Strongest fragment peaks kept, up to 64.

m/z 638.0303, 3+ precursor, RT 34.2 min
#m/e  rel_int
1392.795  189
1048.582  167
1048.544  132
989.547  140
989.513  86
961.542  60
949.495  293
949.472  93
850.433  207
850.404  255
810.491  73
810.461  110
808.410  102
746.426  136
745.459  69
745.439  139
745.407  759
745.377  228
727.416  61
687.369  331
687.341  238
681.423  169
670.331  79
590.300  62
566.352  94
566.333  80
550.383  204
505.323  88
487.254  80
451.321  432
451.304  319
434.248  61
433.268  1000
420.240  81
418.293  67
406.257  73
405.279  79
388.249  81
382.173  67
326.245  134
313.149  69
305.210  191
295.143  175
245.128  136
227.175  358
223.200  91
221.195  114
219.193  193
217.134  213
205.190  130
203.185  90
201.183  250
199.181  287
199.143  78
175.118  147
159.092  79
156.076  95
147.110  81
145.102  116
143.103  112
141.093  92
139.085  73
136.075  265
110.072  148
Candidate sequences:
1. (+304.21)-QPTNPFLEMVK(+304.21), near certain
Modified residues: an iTRAQ 8-plex tag on the N-terminus and an iTRAQ 8-plex tag on K11
Error: -3.1 ppm
Share of listed intensity explained: 31%
Bonds covered: 7 of 10
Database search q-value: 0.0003
Protein match: PDS5 cohesin associated factor A (PDS5A, A0ABI7Y9Q0)
Position in protein: 602-612
Taxon: Felis catus
Marked peaks: 451.321 [y_1 +K(+304.21)] | 550.383 [y_2 +V] | 681.423 [y_3 +M] | 810.461 [y_4 +E] | 433.268 [b_1 +(+304.21)-Q] | 745.407 [b_4 +PTN] | 989.547 [b_6 +PF] | 727.416 [b_4-H2O] | 405.279 [a_1] | 313.149 [int(PTN)] | 487.254 [int(PFLE)] | 305.210 [tag ion]

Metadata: Sample species: Felis catus. Proteins were proteolysed with trypsin. The spectra were recorded on TripleTOF 5600.